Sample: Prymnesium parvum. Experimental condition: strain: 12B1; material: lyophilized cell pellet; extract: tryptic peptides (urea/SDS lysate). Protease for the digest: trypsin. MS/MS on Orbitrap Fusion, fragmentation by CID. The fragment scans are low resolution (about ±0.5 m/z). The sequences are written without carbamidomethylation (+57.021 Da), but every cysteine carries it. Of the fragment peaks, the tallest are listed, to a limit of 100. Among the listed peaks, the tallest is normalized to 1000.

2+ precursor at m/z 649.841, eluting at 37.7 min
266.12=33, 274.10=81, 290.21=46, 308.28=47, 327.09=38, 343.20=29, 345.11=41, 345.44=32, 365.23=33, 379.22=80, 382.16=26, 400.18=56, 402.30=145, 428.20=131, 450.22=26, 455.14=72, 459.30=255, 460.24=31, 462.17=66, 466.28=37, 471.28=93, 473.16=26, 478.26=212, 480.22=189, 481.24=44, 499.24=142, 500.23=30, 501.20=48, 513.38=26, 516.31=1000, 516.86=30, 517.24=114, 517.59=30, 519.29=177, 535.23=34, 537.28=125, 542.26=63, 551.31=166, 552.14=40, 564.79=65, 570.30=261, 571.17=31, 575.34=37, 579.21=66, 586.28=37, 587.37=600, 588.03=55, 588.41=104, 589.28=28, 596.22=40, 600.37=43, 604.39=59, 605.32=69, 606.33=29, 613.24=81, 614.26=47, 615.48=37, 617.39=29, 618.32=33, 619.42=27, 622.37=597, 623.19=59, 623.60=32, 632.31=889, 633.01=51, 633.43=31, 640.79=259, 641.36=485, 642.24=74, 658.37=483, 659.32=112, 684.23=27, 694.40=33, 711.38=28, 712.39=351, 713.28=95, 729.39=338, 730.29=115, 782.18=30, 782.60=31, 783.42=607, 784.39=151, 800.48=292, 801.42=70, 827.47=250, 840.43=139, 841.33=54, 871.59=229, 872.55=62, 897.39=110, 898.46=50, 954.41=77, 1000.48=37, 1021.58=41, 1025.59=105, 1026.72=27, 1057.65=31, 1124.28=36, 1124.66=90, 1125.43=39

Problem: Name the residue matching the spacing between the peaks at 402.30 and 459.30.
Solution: The separation is 57.00, consistent with glycine (G) at residue mass 57.02.

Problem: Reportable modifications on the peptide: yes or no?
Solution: No, nothing to report.

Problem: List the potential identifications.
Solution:
1. VAAGEAAAAAGGGAVR, probability 0.99

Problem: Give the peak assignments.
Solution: 274.10 is y2, 402.30 is y4, 459.30 is y5, 516.31 is y6, 587.37 is y7, 658.37 is y8, 729.39 is y9, 800.48 is y10, 871.59 is y11, 1000.48 is y12, 1057.65 is y13, 428.20 is b5, 499.24 is b6, 570.30 is b7, 712.39 is b9, 783.42 is b10, 840.43 is b11, 897.39 is b12, 954.41 is b13, 1025.59 is b14, 1124.66 is b15, 694.40 is b9-18, 471.28 is a6, 542.26 is a7, 640.79 is p-18^2+, 460.24 is y5 13C, 500.23 is b6 13C, 571.17 is b7 13C, 659.32 is y8 13C, 713.28 is b9 13C, 730.29 is y9 13C, 784.39 is b10 13C, 801.42 is y10 13C, 841.33 is b11 13C, 872.55 is y11 13C, 898.46 is b12 13C, 1026.72 is b14 13C

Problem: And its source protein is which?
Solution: GAE domain-containing protein (AB1Y20_019875, A0AB34JS33), residues 315 to 330.

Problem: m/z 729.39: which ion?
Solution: You are looking at y9 at m/z 729.39, which corresponds to the last 9 residues (AAAGGGAVR), charge 1+.